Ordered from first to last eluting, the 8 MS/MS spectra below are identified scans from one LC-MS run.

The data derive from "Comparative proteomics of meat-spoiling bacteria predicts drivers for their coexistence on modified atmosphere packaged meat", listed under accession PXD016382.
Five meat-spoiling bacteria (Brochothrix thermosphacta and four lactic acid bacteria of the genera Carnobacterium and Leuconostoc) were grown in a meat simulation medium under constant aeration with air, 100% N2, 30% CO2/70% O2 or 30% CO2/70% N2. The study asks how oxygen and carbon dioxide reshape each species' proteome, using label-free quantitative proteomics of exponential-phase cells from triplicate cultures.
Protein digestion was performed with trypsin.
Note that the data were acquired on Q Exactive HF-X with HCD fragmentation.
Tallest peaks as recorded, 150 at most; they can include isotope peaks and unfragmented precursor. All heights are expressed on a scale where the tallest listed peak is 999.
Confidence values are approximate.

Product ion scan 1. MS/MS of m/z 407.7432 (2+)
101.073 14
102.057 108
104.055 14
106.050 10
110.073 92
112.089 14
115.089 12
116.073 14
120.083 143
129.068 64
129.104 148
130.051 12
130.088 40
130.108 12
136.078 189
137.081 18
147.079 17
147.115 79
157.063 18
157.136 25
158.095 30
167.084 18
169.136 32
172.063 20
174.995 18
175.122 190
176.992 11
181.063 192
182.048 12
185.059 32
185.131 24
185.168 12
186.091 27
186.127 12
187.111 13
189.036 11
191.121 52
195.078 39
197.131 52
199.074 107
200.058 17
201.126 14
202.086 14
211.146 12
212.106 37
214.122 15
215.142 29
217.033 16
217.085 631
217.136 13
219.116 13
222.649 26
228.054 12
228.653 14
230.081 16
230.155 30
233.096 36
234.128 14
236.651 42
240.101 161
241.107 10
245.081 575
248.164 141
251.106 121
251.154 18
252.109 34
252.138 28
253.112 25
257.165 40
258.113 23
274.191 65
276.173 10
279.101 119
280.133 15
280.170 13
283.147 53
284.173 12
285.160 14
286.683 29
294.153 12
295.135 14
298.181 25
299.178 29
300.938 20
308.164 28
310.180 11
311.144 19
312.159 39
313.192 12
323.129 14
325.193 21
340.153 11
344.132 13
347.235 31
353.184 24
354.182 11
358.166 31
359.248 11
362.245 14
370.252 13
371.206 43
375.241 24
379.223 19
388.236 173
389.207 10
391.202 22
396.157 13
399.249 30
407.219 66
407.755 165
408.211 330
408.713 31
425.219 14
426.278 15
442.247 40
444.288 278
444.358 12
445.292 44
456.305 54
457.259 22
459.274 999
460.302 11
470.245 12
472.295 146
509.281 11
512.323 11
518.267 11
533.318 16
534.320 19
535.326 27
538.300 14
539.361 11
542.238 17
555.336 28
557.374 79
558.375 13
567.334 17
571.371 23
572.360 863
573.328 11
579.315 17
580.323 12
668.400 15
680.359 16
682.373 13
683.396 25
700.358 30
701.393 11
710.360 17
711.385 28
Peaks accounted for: y4 = 444.288, b2-H2O = 240.101, y1-H2O = 129.104, y2 = 248.164, a1 = 102.057, y5 = 557.374, y1 = 147.115, y4 13C = 445.292, y1-NH3 = 130.088, y3 = 347.235, y2-H2O = 230.155, y4^2+ = 222.649, b3-H2O = 353.184, b2 = 258.113, y4-H2O = 426.278, Q immonium = 101.073, y5 13C = 558.375, y1-H2O 13C = 130.108, y5-H2O = 539.361, b2-H2O 13C = 241.107
Leading candidate: EQLPVTK
Estimated confidence: probable
Competing matches: none
Observed mass: 813.472 Da

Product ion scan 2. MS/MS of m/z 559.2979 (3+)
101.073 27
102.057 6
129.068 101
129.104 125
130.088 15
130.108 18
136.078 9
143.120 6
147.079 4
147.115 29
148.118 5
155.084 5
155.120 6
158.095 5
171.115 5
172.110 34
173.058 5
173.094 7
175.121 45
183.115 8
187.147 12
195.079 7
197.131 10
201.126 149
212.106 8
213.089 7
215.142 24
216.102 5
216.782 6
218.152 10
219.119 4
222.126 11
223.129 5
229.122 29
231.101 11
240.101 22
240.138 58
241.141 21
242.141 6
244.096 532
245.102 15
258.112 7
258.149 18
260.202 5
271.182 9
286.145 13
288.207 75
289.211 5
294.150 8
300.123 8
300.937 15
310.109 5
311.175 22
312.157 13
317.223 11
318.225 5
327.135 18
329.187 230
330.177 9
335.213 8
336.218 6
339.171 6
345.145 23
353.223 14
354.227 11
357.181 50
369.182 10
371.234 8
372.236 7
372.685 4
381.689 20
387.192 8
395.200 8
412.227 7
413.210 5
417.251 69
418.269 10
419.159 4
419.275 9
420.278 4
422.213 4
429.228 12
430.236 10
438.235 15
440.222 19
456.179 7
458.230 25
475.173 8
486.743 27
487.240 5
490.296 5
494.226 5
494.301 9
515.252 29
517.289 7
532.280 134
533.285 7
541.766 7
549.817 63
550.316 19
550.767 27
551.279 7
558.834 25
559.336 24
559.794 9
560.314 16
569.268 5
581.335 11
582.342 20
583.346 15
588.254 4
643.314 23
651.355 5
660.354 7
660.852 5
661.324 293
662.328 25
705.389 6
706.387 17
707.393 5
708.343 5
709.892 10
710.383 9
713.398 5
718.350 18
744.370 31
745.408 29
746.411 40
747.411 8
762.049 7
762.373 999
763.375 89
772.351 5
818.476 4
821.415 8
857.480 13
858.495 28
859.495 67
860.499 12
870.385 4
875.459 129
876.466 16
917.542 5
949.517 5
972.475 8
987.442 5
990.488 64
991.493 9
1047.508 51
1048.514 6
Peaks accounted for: a3 = 329.187, y2-NH3 = 201.126, y1-H2O = 129.104, b3 = 357.181, y1 = 147.115, Q immonium = 101.073, b2-H2O = 240.101, y1-H2O 13C = 130.108, y6 = 706.387, y1-NH3 = 130.088, y3 = 317.223, y2 = 218.152, y12^2+ = 709.892, Y immonium = 136.078, y7 = 821.415, b2 = 258.112, y11^2+ = 660.354, b3-H2O = 339.171, a1 = 102.057, y6 13C = 707.393, y11-H2O^2+ = 651.355, y1 13C = 148.118, y8 = 949.517, y3 13C = 318.225, y11^2+ 13C = 660.852
Leading candidate: EQVEQLKDPEYVAK
Estimated confidence: probable
Competing matches: none
Observed mass: 1674.872 Da
Likely also present: AGDITEDELR (2+, m/z 559.78): b2 = 129.068, y1 = 175.121, b3 = 244.096, y2 = 288.207, y3 = 417.251, b5 = 458.230, y4 = 532.280, y5 = 661.324, y6 = 762.373, y7 = 875.459, y8 = 990.488, y9 = 1047.508

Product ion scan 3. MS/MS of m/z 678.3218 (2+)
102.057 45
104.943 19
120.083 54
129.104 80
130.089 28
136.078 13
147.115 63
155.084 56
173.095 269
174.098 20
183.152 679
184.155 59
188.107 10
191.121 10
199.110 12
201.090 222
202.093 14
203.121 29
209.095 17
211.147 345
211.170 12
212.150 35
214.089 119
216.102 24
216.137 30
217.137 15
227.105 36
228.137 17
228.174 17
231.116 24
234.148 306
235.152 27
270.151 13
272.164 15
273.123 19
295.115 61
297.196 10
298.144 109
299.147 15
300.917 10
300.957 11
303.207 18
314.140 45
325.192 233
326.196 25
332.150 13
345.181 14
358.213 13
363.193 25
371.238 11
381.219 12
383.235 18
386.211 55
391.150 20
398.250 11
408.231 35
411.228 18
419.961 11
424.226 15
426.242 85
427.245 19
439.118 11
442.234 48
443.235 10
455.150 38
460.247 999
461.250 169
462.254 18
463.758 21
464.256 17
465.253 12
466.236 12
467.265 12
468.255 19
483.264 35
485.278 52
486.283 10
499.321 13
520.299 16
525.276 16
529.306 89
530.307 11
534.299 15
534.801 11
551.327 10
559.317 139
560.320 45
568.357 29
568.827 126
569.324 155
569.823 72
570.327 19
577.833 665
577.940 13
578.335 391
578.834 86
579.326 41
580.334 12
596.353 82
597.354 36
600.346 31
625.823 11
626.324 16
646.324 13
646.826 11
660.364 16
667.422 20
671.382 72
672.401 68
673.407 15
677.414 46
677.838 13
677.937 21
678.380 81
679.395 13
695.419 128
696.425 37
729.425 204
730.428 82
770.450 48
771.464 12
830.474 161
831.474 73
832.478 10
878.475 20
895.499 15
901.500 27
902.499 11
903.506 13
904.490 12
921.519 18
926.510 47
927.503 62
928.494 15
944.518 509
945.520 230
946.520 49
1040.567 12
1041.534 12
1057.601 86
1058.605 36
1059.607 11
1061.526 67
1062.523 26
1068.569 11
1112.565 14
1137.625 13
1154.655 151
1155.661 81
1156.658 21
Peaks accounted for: y5 = 529.306, y1-H2O = 129.104, y7 = 671.382, y10 = 1061.526, y1 = 147.115, b2 = 295.115, F immonium = 120.083, y8 = 770.450, E immonium = 102.057, b3 = 455.150, y6 = 600.346, y1-NH3 = 130.089, y9 = 901.500, y10 13C = 1062.523, b2-CH4SO = 231.116, b3-CH4SO = 391.150, y3 = 303.207, y2-H2O = 228.174, precursor-CH4SO^2+ = 646.324, precursor-CH4SO^2+ 13C = 646.826, y9 13C = 902.499, y5 13C = 530.307
Leading candidate: FM(ox)C(cam)MVAAPEGVK
Estimated confidence: probable
Competing matches: none
Observed mass: 1354.629 Da
Likely also present: AEPINTGLVPESK (2+, m/z 677.88): b2 = 201.090, y2 = 234.148, b3 = 298.144, y3 = 363.193, b4 = 411.228, y4 = 460.247, b5 = 525.276, y5 = 559.317, b6 = 626.324, y6 = 672.401, y7 = 729.425, y8 = 830.474, b9 = 895.499, y9 = 944.518, y10 = 1057.601, y11 = 1154.655

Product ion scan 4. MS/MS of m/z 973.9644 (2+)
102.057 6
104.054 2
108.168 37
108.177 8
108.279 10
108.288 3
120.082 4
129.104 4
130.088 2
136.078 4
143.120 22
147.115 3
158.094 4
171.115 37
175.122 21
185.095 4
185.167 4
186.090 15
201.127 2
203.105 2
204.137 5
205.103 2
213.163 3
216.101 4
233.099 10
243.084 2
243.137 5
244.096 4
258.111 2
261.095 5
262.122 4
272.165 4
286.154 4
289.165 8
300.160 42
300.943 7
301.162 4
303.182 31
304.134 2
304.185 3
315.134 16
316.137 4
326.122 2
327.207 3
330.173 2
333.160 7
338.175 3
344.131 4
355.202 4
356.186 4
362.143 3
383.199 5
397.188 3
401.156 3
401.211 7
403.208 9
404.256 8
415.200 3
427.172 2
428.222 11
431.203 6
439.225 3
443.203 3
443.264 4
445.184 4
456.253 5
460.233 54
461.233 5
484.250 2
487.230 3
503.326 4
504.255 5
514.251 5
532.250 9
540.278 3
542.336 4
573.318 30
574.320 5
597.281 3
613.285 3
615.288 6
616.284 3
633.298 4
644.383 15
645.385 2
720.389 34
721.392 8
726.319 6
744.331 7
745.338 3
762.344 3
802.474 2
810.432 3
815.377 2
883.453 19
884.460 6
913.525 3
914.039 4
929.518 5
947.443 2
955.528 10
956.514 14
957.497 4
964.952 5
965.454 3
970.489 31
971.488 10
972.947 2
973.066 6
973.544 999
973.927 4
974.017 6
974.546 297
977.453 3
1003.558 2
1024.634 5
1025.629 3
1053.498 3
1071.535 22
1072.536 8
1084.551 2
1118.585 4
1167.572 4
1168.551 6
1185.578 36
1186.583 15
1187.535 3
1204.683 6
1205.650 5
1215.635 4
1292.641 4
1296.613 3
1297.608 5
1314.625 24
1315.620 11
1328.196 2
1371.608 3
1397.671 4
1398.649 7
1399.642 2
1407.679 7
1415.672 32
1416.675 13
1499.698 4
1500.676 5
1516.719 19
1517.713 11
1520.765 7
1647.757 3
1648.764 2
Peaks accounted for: y4 = 460.233, b3 = 300.160, b2 = 171.115, y10 = 1185.578, y6 = 720.389, y12 = 1415.672, y8 = 970.489, y5 = 573.318, y11 = 1314.625, y9 = 1071.535, a2 = 143.120, y1 = 175.122, y7 = 883.453, y13 = 1516.719, y10 13C = 1186.583, y12 13C = 1416.675, y11 13C = 1315.620, y13 13C = 1517.713, int MT = 233.099, y8 13C = 971.488, b5 = 532.250, y3 = 403.208, y9 13C = 1072.536, y6 13C = 721.392, y2 = 289.165, b7-H2O = 744.331, y12-NH3 = 1398.649, b6-H2O = 615.288, b4 = 431.203, E immonium = 102.057, y7 13C = 884.460, y10-NH3 = 1168.551, int LE = 243.137, precursor-H2O^2+ = 964.952, int EM = 261.095, y11-NH3 = 1297.608, y4 13C = 461.233, y5 13C = 574.320, a5 = 504.255, b3 13C = 301.162, int NT = 216.101, y13-NH3 = 1499.698, int EN = 244.096, Y immonium = 136.078, y1-NH3 = 158.094, a3 = 272.165, b6 = 633.298, F immonium = 120.082, int TT-H2O = 185.095, int EMT-H2O = 344.131, y10-H2O = 1167.572, y12-H2O = 1397.671, y14 = 1647.757, y11-H2O = 1296.613, int EMT = 362.143, b7 = 762.344, precursor-H2O^2+ 13C = 965.454, y4-NH3 = 443.203, b7-H2O 13C = 745.338, y12-NH3 13C = 1399.642, y14 13C = 1648.764, int TT = 203.105, y14-H2O^2+ = 815.377, int MT-CO = 205.103, int EM-H2O = 243.084, M immonium = 104.054
Leading candidate: GLEMTTENTSYFLGNNR
Estimated confidence: secure
Competing matches: none
Observed mass: 1945.914 Da

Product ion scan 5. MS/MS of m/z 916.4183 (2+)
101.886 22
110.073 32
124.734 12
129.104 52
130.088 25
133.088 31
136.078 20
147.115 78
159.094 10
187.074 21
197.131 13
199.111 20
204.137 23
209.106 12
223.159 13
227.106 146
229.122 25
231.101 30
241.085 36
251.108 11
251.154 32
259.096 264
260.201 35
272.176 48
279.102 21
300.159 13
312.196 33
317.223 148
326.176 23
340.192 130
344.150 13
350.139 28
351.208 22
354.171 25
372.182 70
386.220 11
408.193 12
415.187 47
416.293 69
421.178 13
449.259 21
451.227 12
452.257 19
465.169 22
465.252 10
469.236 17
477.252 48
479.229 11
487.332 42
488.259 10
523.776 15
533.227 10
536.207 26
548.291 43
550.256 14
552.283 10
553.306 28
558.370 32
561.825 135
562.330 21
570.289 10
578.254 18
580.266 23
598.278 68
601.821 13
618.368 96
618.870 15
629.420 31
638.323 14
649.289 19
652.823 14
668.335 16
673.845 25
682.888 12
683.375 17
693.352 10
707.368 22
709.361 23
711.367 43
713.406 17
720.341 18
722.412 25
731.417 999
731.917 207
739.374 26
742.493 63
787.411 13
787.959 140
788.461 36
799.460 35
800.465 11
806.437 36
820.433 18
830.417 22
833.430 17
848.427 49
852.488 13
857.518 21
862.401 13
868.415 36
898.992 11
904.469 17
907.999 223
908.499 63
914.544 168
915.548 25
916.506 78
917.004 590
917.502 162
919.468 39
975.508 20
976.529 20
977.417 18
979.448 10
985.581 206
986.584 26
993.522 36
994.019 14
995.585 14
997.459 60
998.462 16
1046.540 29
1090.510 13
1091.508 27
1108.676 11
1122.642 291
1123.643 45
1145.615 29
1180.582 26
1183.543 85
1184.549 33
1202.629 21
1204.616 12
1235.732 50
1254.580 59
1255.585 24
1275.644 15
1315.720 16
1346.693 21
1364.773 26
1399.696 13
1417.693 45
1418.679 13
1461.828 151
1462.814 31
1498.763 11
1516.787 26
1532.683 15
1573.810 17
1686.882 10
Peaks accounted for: y10 = 1183.543, y1 = 147.115, y9 = 997.459, y11 = 1254.580, y1-H2O = 129.104, b4 = 415.187, y8 = 868.415, y10 13C = 1184.549, y5 = 553.306, y7 = 739.374, y1-NH3 = 130.088, y11 13C = 1255.585, y2 = 204.137, y3 = 351.208, b2 = 187.074, Y immonium = 136.078, b6 = 649.289, y4 = 452.257, b5 = 578.254, y9 13C = 998.462, y6 = 668.335, y13 = 1532.683, a5 = 550.256, b3 = 300.159, W immonium = 159.094, y9-H2O = 979.448
Leading candidate: ADIDYAWEEADTTFGK
Estimated confidence: probable
Competing matches: none
Observed mass: 1830.822 Da
Likely also present: EEIPEIHAGDIAAAVGLK (2+, m/z 917.01): b2 = 259.096, y2 = 260.201, y3 = 317.223, b3 = 372.182, y4 = 416.293, b4 = 469.236, y5 = 487.332, y6 = 558.370, b5 = 598.278, b6 = 711.367, y8 = 742.493, b7 = 848.427, y9 = 857.518, y10 = 914.544, b8 = 919.468, y11 = 985.581, b10 = 1091.508, y12 = 1122.642, y13 = 1235.732, b12 = 1275.644, y14 = 1364.773, y15 = 1461.828, b15 = 1516.787, b16 = 1573.810

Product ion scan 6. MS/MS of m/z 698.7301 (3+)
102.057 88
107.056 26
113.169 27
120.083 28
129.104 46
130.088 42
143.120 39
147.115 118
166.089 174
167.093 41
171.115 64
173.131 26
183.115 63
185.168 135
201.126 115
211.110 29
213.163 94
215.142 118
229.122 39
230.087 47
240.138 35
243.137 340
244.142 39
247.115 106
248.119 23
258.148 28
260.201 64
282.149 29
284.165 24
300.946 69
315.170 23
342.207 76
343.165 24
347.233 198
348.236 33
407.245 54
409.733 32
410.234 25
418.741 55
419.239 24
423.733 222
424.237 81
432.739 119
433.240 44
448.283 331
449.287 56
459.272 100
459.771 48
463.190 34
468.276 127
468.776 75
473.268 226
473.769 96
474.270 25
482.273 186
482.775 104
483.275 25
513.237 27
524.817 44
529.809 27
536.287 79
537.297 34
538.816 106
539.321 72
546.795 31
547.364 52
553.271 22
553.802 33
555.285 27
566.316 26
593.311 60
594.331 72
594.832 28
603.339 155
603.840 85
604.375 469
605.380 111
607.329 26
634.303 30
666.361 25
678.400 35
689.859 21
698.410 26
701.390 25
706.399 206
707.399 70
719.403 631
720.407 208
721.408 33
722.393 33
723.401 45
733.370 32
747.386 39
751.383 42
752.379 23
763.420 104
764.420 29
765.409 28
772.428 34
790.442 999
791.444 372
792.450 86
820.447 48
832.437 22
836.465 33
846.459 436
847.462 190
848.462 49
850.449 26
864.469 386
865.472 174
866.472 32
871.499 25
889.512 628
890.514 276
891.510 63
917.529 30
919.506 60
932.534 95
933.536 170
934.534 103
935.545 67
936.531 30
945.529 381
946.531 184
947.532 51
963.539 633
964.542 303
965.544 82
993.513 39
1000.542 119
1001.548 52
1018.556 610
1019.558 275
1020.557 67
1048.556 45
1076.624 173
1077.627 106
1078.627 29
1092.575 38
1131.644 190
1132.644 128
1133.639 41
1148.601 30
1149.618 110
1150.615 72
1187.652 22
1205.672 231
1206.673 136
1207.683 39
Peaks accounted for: y8 = 790.442, b10 = 963.539, y7 = 719.403, y9 = 889.512, y10 = 1018.556, y6 = 604.375, b9-H2O = 846.459, b9 = 864.469, b10-H2O = 945.529, y8 13C = 791.444, int IE = 243.137, y4 = 448.283, b10 13C = 964.542, y9 13C = 890.514, y10 13C = 1019.558, b12 = 1205.672, b10-H2O^2+ = 473.268, b9-H2O^2+ = 423.733, y7 13C = 720.407, b7 = 706.399, y3 = 347.233, y11 = 1131.644, b9-H2O 13C = 847.462, b10^2+ = 482.273, b10-H2O 13C = 946.531, b9 13C = 865.472, b11 = 1076.624, b12^2+ = 603.339, b12 13C = 1206.673, a2 = 185.168, y11 13C = 1132.644, y10-H2O = 1000.542, b9^2+ = 432.739, int IE-CO = 215.142, y1 = 147.115, int TV = 201.126, y6 13C = 605.380, b11 13C = 1077.627, b11^2+ = 538.816, b10^2+ 13C = 482.775, b8 = 763.420, b10-H2O^2+ 13C = 473.769, b2 = 213.163, E immonium = 102.057, y8 13C2 = 792.450, b12^2+ 13C = 603.840, b10 13C2 = 965.544, b9-H2O^2+ 13C = 424.237, b5 = 536.287, int VIE = 342.207, b11^2+ 13C = 539.321, b12-H2O^2+ = 594.331, b7 13C = 707.399, y10 13C2 = 1020.557, a10 = 935.545, int LG = 171.115, y2 = 260.201, y9 13C2 = 891.510, int TV-H2O = 183.115, b6 = 593.311, y4 13C = 449.287, b4 = 407.245, y10-H2O 13C = 1001.548, b10-H2O 13C2 = 947.532, b9-H2O 13C2 = 848.462, y1-H2O = 129.104, b9^2+ 13C = 433.240, y1-NH3 = 130.088, y11 13C2 = 1133.639, b12 13C2 = 1207.683, int IE 13C = 244.142, int EV = 229.122, int LG-CO = 143.120, int GTV-H2O = 240.138, a7 = 678.400, y8-H2O = 772.428, y3 13C = 348.236, y7 13C2 = 721.408, b9 13C2 = 866.472, int EV-H2O = 211.110, b11 13C2 = 1078.627, b8 13C = 764.420, b16-H2O^2+ = 765.409, b12-H2O^2+ 13C = 594.832, int GTV = 258.148, b11-H2O^2+ = 529.809, int TV-CO = 173.131, b10^2+ 13C2 = 483.275, b10-H2O^2+ 13C2 = 474.270, y9-H2O = 871.499, y7-H2O = 701.390, int VADG = 343.165, b12-H2O = 1187.652
Leading candidate: VLGHEGIGTVIEVADGVTSLK
Estimated confidence: secure
Competing matches: none
Observed mass: 2093.168 Da

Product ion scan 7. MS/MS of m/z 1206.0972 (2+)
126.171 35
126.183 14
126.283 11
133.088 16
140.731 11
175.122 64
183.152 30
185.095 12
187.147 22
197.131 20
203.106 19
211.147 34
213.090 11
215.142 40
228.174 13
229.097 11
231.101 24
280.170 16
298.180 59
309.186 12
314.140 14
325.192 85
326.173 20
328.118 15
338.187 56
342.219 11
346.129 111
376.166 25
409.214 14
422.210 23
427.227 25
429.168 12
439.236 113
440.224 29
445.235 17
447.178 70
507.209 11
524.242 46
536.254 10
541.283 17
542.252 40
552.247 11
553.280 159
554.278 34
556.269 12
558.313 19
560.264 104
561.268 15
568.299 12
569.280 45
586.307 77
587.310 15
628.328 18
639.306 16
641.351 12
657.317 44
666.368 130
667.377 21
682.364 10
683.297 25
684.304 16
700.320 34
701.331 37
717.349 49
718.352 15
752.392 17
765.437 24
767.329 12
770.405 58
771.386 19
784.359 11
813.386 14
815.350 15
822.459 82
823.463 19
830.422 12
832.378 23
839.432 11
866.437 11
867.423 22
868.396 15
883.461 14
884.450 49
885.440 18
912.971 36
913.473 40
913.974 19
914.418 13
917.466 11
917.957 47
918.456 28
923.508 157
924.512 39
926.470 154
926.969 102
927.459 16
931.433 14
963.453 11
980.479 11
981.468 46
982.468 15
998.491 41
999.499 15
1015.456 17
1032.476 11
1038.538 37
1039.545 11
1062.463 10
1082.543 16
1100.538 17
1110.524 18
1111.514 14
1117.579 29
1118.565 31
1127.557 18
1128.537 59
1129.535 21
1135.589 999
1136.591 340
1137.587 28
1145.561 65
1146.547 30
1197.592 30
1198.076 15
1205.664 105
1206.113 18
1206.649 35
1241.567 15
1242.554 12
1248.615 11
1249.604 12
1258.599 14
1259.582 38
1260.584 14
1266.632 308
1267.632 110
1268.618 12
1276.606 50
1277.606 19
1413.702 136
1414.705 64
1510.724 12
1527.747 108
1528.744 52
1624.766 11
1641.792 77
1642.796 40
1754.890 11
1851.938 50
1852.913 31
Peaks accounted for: y10 = 1135.589, y10 13C = 1136.591, y11 = 1266.632, y4 = 553.280, y8 = 923.508, y16^2+ = 926.470, y12 = 1413.702, y5 = 666.368, y3 = 439.236, int TED = 346.129, y11 13C = 1267.632, y13 = 1527.747, b5 = 560.264, y16^2+ 13C = 926.969, int PLN = 325.192, y7 = 822.459, int PLNNF = 586.307, y14 = 1641.792, int TTED = 447.178, b10 = 1145.561, y12 13C = 1414.705, y1 = 175.122, b10-NH3 = 1128.537, b3-H2O = 298.180, b7 = 770.405, y2 = 338.187, y13 13C = 1528.744, b11 = 1276.606, y16 = 1851.938, int PLNNFM = 717.349, b8 = 884.450, y16-NH3^2+ = 917.957, b9-NH3 = 981.468, b6 = 657.317, b9 = 998.491, b2 = 215.142, b5-H2O = 542.252, y14 13C = 1642.796, y8 13C = 924.512, b11-NH3 = 1259.582, y9 = 1038.538, y4 13C = 554.278, int PL = 211.147, y10-NH3 = 1118.565, int PL-CO = 183.152, precursor-NH3^2+ = 1197.592, y10-H2O = 1117.579, y16-NH3^2+ 13C = 918.456, y10 13C2 = 1137.587, int NNF = 376.166, b4-H2O = 427.227, int TE = 231.101, y6 = 765.437, y3-NH3 = 422.210, a2 = 187.147, b8-NH3 = 867.423, y5 13C = 667.377, b10-NH3 13C = 1129.535, b2-H2O = 197.131, int DPL = 326.173, b11 13C = 1277.606, int TT = 203.106, y7 13C = 823.463, b10-H2O = 1127.557, b7-H2O = 752.392, b4 = 445.235, b6-H2O = 639.306, int TED-H2O = 328.118, b9-NH3 13C = 982.468, b9 13C = 999.499, b5 13C = 561.268, int PLNNF 13C = 587.310, int PLNNFM 13C = 718.352, int PDT = 314.140, b11-NH3 13C = 1260.584, b11-H2O = 1258.599, y10^2+ = 568.299, y11-NH3 = 1249.604, y13-NH3 = 1510.724, int DP-CO = 185.095, y16-H2O^2+ = 917.466, b9-H2O = 980.479, int DP = 213.090, y15 = 1754.890, y9 13C = 1039.545, y11-H2O = 1248.615, int NNFM = 507.209, y14-NH3 = 1624.766, int NN = 229.097, b8-H2O = 866.437, y4-NH3 = 536.254
Leading candidate: ITTEDPLNNFMPDTGVINTYR
Estimated confidence: secure
Competing matches: none
Observed mass: 2410.180 Da

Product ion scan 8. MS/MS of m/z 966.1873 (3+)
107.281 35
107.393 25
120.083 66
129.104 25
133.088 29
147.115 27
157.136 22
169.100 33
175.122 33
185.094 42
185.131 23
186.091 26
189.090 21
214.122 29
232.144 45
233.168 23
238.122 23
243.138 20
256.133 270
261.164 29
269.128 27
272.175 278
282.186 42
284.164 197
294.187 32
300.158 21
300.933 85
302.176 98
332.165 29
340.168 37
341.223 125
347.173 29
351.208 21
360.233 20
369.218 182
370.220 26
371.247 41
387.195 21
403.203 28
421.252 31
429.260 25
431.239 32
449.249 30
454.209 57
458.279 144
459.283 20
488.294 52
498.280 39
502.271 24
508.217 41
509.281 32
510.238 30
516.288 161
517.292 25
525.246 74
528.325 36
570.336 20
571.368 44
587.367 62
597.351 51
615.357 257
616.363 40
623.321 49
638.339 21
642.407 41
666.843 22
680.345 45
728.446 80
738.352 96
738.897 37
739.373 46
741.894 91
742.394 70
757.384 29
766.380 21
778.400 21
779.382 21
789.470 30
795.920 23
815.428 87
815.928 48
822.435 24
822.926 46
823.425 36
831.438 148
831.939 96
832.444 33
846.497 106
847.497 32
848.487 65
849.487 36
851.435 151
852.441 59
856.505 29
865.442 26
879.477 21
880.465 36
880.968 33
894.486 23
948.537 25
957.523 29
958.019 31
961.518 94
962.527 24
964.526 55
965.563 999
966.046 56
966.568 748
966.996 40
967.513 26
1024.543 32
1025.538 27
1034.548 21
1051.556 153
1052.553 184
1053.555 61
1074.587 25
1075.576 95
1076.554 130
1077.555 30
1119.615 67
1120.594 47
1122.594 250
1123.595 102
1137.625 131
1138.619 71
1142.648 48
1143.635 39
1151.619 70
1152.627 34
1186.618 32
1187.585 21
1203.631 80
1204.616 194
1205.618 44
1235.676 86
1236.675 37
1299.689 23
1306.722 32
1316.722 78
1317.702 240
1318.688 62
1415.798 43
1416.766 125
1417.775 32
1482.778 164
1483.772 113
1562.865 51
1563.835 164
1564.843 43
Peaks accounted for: y10 = 1122.594, int TLPG = 369.218, y9 = 1051.556, y7 = 851.435, b16^2+ = 831.438, b10 = 1137.625, y10 13C = 1123.595, y6 = 738.352, b16^2+ 13C = 831.939, y11 = 1235.676, int PGNANA = 525.246, b10 13C = 1138.619, b10-H2O = 1119.615, F immonium = 120.083, y7 13C = 852.441, int PGNAN = 454.209, y8 = 964.526, y5 = 623.321, b10-NH3 = 1120.594, b16-NH3^2+ = 822.926, b14^2+ = 738.897, y11 13C = 1236.675, int PGNA = 340.168, y17^2+ = 880.465, b16-NH3^2+ 13C = 823.425, b16^2+ 13C2 = 832.444, y17^2+ 13C = 880.968, b9 = 1024.543, y2 = 294.187, y4 = 509.281, y12 = 1306.722, b2 = 214.122, b9 13C = 1025.538, y1 = 147.115, int PGN = 269.128, int TLPG 13C = 370.220, y1-H2O = 129.104, b16-H2O^2+ = 822.435, b15^2+ = 795.920, b17-NH3^2+ = 879.477
Leading candidate: VNNTLIMHTLPGNANAIASLIDNSQFK
Estimated confidence: secure
Competing matches: none
Observed mass: 2895.540 Da
Likely also present: STIFPSFVGTTIAVYDGR (2+, m/z 966.01): y1 = 175.122, b2 = 189.090, y2 = 232.144, b3 = 302.176, y3 = 347.173, b4 = 449.249, y4 = 510.238, y6 = 680.345, y8 = 894.486, y10 = 1052.553, y11 = 1151.619, y14 = 1482.778